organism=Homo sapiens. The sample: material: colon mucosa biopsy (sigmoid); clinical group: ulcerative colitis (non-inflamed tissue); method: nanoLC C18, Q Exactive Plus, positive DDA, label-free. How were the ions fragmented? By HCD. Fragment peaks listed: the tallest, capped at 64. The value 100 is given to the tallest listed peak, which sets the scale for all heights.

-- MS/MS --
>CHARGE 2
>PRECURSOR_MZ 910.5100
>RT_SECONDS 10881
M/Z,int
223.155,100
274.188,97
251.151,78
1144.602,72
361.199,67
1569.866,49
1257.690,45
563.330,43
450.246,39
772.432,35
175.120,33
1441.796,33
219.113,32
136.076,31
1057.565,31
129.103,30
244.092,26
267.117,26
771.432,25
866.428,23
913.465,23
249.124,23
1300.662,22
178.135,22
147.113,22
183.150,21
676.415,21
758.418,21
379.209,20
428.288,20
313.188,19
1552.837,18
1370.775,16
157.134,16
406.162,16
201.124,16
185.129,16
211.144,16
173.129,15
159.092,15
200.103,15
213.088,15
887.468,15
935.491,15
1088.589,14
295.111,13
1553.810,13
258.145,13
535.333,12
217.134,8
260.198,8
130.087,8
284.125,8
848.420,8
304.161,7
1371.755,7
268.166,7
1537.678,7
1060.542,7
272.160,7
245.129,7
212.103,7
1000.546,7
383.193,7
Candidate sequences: {"HIQALISGIEAQLGDVR": 0.99}
Mods: none; Molecular formula: C79H134N24O25; Error: +5.6 ppm; Explained intensity: 61%; Backbone bonds with an ion: 11 of 16; Protein match: Keratin, type I cytoskeletal 19 (KRT19, P08727); Location: 337-353; Neutral mass: 1819.005 Da
Fragment annotation: 157.134: internal AL-28 | 173.129: internal IS-28 | 175.120: y1 | 185.129: internal AL | 200.103: internal QA | 201.124: internal IS | 223.155: a2 | 251.151: b2 | 258.145: internal ISG | 274.188: y2 | 313.188: internal IQA | 361.199: b3-18 | 379.209: b3 | 450.246: b4 | 535.333: a5 | 563.330: b5 | 676.415: b6 | 758.418: y7 | 887.468: y8 | 1000.546: y9 | 1057.565: y10 | 1144.602: y11 | 1257.690: y12 | 1370.775: y13 | 1441.796: y14 | 1552.837: y15-17 | 1569.866: y15